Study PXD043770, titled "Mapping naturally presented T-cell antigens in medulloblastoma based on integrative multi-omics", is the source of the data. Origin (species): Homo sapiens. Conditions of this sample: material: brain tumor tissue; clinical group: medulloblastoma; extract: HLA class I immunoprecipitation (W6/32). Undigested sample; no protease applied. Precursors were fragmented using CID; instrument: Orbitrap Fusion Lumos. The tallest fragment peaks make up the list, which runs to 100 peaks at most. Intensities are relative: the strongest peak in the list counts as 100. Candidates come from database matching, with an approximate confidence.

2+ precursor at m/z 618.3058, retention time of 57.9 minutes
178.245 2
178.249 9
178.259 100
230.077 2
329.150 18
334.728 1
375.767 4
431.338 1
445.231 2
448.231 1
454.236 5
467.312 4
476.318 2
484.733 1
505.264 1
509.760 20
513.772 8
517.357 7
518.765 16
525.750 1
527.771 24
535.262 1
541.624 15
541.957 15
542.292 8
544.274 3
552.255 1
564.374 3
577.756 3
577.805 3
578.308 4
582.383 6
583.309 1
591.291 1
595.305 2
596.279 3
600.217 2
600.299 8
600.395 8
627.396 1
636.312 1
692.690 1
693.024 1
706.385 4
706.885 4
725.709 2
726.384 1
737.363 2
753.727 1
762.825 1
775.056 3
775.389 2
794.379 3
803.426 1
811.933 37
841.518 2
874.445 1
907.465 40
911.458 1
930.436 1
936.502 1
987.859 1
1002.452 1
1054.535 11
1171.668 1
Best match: GRFSSTTGLFY
P(correct): 99%
Elemental formula: C57H82N14O17
Theoretical neutral mass: 1234.5982 Da
Precursor error: -1.0 ppm
Explained intensity: 30%
Bond coverage: 7 of 10
Protein: cAMP-dependent protein kinase catalytic subunit PRKX (PRKX, P51817)
Position in protein: 142-152
Protein's organism: Homo sapiens
Precursor neutral mass: 1234.597 Da
Order not fixed by the main ion series: G1-S4
Ions assigned:
329.150: y2
445.231: b9-H2O++
448.231: b4
454.236: b9++
518.765: b10-H2O++
527.771: b10++
535.262: b5
600.299: y5
636.312: b6
737.363: b7
794.379: b8
907.465: b9
1054.535: b10